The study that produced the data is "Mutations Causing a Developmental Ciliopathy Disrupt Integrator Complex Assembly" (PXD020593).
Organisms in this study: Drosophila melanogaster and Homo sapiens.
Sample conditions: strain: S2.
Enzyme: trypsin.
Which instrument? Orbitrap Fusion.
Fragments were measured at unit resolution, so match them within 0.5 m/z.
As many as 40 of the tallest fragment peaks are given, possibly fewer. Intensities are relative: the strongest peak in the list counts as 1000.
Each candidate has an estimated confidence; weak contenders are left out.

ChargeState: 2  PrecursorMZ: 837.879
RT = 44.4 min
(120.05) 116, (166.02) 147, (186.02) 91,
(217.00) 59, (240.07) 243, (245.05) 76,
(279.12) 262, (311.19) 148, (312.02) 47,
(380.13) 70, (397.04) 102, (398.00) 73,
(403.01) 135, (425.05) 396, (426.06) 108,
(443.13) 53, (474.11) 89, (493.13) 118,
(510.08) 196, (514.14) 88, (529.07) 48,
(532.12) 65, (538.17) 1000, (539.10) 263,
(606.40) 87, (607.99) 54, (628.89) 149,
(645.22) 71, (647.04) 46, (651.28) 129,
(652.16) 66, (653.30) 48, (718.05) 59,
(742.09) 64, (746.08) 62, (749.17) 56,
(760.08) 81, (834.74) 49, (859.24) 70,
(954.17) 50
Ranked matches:
* (pyro)-QQANILDEGDDDVLF 0.99
Formula: C72H107N17O29 | Calculated monoisotopic mass: 1673.7421 Da | Explained intensity: 60% | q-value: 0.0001 | Taxon: Drosophila melanogaster | Measured neutral mass: 1673.743 Da
Labelled peaks:
- y1, 166.02
- y2, 279.12
- y4, 493.13
- b2, 240.07
- b3, 311.19
- b4, 425.05
- b5, 538.17
- b6, 651.28
- a4, 397.04
- imm(F), 120.05
- b4 isotope, 426.06
- b5 isotope, 539.10
- b6 isotope, 652.16